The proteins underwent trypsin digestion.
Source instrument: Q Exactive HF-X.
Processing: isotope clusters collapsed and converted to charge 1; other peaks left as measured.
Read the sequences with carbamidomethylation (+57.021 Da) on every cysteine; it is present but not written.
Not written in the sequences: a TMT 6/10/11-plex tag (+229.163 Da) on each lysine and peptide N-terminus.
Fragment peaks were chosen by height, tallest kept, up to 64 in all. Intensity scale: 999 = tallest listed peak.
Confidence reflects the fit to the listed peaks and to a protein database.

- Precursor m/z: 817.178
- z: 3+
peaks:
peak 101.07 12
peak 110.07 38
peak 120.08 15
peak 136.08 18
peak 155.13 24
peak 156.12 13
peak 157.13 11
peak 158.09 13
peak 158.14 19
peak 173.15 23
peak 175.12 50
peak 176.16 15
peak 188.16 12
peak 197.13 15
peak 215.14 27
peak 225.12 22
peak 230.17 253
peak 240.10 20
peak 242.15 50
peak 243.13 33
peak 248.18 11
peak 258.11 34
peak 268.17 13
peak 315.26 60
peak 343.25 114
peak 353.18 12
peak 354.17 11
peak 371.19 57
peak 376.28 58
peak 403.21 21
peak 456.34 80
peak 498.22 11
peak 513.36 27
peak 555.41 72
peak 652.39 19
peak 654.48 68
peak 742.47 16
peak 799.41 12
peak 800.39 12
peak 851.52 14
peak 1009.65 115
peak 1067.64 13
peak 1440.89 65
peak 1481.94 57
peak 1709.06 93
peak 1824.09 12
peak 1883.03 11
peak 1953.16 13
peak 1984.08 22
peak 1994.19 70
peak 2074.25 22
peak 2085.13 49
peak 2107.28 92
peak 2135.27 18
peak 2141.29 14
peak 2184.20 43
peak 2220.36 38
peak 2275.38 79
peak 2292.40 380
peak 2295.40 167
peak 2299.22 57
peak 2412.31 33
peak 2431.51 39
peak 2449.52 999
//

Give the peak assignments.
376.28: y1; 652.39: y3; 1009.65: y4; 1481.94: y6; 1709.06: y8; 1824.09: y9; 1994.19: y11; 2107.28: y12; 343.25: b1; 456.34: b2; 513.36: b3; 1440.89: b9; 2074.25: b12; 315.26: a1; 2449.52: precursor; 120.08: imm. F; 230.17: cleaved tag

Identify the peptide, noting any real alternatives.
#1 IIGIDLNKDKFEK: 99%

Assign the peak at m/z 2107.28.
m/z: 2107.28 | Ion: y12 | Description: the last 12 residues (IGIDLNKDKFEK), charge 1+

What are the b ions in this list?
b1, b2, b3, b9 and b12.

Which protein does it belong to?
All-trans-retinol dehydrogenase [NAD(+)] ADH7 (ADH7, P40394), residues 231 to 243.